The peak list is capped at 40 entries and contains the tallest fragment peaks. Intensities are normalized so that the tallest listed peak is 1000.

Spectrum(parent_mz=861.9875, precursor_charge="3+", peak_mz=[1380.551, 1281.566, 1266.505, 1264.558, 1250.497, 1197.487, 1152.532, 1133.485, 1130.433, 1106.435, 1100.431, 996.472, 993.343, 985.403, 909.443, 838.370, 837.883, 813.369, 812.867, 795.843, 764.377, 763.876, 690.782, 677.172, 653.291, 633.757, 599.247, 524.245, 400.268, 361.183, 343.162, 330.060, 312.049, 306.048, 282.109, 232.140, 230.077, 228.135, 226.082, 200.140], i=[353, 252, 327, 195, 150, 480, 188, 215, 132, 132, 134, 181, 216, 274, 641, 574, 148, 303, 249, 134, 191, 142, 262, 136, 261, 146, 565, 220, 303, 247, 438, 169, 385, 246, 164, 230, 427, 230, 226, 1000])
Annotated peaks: y2 at 232.14, y3 at 361.18, y4 at 524.25, y5 at 653.29, y7 at 838.37, y8 at 985.40, y9 at 1100.43, y10 at 1197.49, y10++ at 599.25, b2 at 228.14, b9 at 993.34, b10 at 1106.44, y10-CH4SO at 1133.49, y11-H3PO4 at 1266.51, y11-H3PO4++ at 633.76, y12-H3PO4 at 1380.55, y12-H3PO4++ at 690.78, a2 at 200.14
Sequences that fit:
1. NISM[Oxidation]DDDDALNS[Phospho]PDM[Oxidation]GQEYEGR, secure, 99%
Chemical formula: C98H151N28O48PS2
Calculated monoisotopic mass: 2582.9415 Da
Error: -0.3 ppm
Neutral mass: 2582.941 Da
Stretches of unproven order: N1-I2, S3-A9, N11-S12, G16-Q17, G21-R22

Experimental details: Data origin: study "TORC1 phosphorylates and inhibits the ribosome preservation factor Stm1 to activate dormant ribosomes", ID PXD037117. The study's record names Saccharomyces cerevisiae and Homo sapiens. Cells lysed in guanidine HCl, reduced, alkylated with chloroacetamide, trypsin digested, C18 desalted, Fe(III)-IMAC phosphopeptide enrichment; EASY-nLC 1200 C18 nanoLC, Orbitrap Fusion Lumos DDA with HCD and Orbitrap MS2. The sample: extract: phosphopeptides (Fe(III)-IMAC enrichment). Instrument for these spectra: Orbitrap Fusion Lumos.